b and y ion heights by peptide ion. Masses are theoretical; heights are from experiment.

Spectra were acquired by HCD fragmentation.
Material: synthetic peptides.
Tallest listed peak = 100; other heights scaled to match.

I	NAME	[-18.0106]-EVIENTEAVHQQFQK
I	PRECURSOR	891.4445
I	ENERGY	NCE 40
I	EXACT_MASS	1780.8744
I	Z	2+
m/z,Intensität,Zuordnung
147.113,50,y1
211.108,13,b2
275.171,36,y2
324.192,100,b3
422.240,52,y3
453.234,25,b4
457.746,3,y7++
550.298,46,y4
557.786,2,y9++
567.277,7,b5
665.331,5,y11++
668.325,35,b6
678.357,46,y5
815.416,82,y6
868.405,6,b8
914.484,21,y7
985.521,22,y8
1104.532,7,b10
1114.564,12,y9
1215.612,12,y10
1232.591,6,b11
1329.655,6,y11
1360.649,3,b12
1458.697,2,y12

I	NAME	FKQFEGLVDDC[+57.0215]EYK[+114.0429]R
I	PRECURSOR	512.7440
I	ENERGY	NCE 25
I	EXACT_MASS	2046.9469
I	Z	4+
m/z,Intensität,Zuordnung
175.119,15,y1
276.171,6,b2
290.664,6,y3++
340.674,16,b5++
355.185,2,y4++
369.184,5,b6++
400.177,13,y8+++
404.229,7,b3
417.257,17,y2
425.727,7,b7++
435.200,15,y5++
437.871,3,y9+++
456.879,2,y10+++
475.261,3,b8++
492.714,20,y6++
532.774,3,b9++
550.227,71,y7++
580.320,40,y3
590.288,9,b10++
599.761,100,y8++
634.300,8,y14+++
656.304,14,y9++
670.303,2,b11++
680.340,11,b5
684.814,48,y10++
709.363,24,y4
737.362,27,b6
822.870,1,y12++
850.446,25,b7
869.393,13,y5
949.514,2,b8
984.420,11,y6
1099.447,18,y7
1179.568,1,b10
1198.516,2,y8

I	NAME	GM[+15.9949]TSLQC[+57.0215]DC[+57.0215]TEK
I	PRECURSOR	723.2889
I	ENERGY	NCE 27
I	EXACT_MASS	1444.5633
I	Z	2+
m/z,Intensität,Zuordnung
147.113,12,y1
205.064,64,b2
276.155,9,y2
306.112,32,b3
377.203,11,y3
393.144,10,b4
470.679,5,y7++
506.228,11,b5
527.221,10,y8++
537.234,21,y4
570.737,4,y9++
621.260,25,y10++
634.286,7,b6
652.261,24,y5
694.778,5,y11++
812.291,85,y6
909.344,3,b8
940.350,100,y7
1053.434,63,y8
1069.375,2,b9
1140.466,66,y9
1170.422,1,b10
1241.514,74,y10
1299.465,3,b11

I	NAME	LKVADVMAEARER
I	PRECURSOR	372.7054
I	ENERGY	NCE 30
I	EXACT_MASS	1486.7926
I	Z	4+
m/z,Intensität,Zuordnung
175.119,21,y1
242.186,6,b2
264.163,3,b5++
266.154,29,y4++
288.145,2,y7+++
304.162,2,y2
330.675,5,y5++
341.255,4,b3
366.193,89,y6++
412.292,2,b4
431.714,100,y7++
458.910,1,y12+++
481.248,15,y8++
527.319,14,b5
531.300,2,y4
538.761,5,y9++
574.280,10,y10++
623.814,6,y11++
626.387,5,b6
731.379,2,y6

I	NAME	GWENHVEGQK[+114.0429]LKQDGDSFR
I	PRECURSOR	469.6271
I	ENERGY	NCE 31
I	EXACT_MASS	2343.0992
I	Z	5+
m/z,Intensität,Zuordnung
161.597,1,y2++
175.119,24,y1
205.113,8,y3++
244.108,46,b2
322.187,36,y2
409.219,100,y3
479.248,2,y11+++
498.255,4,y12+++
524.246,47,y4
574.292,3,y14+++
581.268,49,y5
619.978,7,y15+++
645.970,2,b16+++
654.339,6,y10++
657.993,5,y16+++
696.295,27,y6
718.368,3,y11++
746.879,4,y12++
811.400,5,y13++
824.353,7,y7

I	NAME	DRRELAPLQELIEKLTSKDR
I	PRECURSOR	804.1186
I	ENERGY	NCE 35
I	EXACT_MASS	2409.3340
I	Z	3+
m/z,Intensität,Zuordnung
175.119,100,y1
279.143,8,b4++
371.204,15,b6++
424.253,8,y7++
476.272,15,b8++
505.273,8,y4
540.301,23,b9++
604.823,77,b10++
606.321,31,y5
661.365,46,b11++
717.907,23,b12++
719.405,38,y6
782.428,31,b13++
846.476,23,b14++
847.500,31,y7
976.542,31,y8
1089.626,23,y9
1118.618,15,b19++
1202.710,8,y10

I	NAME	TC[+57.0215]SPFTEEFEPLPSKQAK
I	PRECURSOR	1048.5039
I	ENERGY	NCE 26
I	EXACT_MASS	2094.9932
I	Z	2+
m/z,Intensität,Zuordnung
262.086,5,b2
346.208,8,y3
561.336,4,y5
593.239,6,b5
658.388,41,y6
694.286,4,b6
752.388,8,y13++
823.329,6,b7
868.525,63,y8
874.449,100,y15++
917.965,63,y16++
952.372,8,b8
997.568,15,y9
1144.636,17,y10
1228.483,10,b10
1273.679,23,y11
1402.721,19,y12
1438.620,12,b12
1503.769,18,y13
1747.890,18,y15
1834.922,6,y16